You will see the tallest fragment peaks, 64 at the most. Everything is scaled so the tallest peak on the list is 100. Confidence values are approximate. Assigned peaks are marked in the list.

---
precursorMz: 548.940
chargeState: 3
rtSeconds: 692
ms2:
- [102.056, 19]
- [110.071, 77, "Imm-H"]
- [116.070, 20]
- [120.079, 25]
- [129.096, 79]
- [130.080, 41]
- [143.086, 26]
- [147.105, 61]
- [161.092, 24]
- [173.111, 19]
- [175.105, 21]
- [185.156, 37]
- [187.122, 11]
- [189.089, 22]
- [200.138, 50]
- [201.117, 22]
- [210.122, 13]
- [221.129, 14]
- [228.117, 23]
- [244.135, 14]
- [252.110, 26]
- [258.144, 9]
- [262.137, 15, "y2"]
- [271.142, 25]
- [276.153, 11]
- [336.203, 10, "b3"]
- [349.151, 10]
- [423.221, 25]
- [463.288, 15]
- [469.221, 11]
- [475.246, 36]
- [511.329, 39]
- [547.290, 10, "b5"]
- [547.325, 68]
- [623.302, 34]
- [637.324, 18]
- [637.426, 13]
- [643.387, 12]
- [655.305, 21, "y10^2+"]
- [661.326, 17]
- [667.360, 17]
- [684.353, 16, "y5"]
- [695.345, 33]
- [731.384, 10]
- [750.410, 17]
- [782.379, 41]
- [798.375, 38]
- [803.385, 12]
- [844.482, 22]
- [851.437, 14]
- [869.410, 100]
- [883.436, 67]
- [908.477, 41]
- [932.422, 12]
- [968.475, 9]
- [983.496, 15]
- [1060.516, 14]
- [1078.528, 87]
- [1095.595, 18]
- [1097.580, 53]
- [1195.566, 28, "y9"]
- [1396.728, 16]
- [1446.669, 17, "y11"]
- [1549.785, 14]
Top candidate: VVHNPNNWHWVDK
Certainty: 90%
Modified residues: none
Molecular formula: C76H105N23O19
Explained intensity: 11%
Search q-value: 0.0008
Measured neutral mass: 1643.798 Da
Order not shown by the fragments: N6-W8, H9-V11, D12-K13

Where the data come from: The proteins were cleaved with trypsin.